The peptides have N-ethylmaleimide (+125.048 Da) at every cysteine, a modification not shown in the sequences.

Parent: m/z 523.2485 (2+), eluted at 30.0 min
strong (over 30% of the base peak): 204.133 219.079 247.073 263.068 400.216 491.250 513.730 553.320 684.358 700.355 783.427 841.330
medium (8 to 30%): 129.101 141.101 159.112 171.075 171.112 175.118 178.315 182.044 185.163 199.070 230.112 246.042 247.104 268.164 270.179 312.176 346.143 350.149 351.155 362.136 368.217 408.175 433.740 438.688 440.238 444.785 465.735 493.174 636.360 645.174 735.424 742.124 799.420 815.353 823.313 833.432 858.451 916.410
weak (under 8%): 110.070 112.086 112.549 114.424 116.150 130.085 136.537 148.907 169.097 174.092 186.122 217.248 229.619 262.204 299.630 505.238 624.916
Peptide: DM(ox)VMLQHR, 70% / DMVM(ox)LQHR, 30%
Localization is not certain.
Observed mass: 1044.482 Da
Peak annotations (top candidate): Imm-H = 110.070, Imm-R-NH3 = 112.086, y1 = 175.118, b2-CH4SO = 199.070, b2 = 263.068, y2 = 312.176, b3 = 362.136, y3 = 440.238, y7(2+) = 465.735, parent-CH4SO(2+) = 491.250, b4 = 493.174, y4 = 553.320, y5 = 684.358, y6 = 783.427

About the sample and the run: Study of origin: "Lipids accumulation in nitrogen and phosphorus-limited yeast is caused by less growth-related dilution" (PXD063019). Species in the dataset: Yarrowia lipolytica and Rhodotorula toruloides. Recorded for this sample: strain: IFO0880; material: cells; method: label-free data-dependent acquisition, Orbitrap Fusion Lumos. The digesting enzyme was trypsin. Precursors were fragmented using HCD.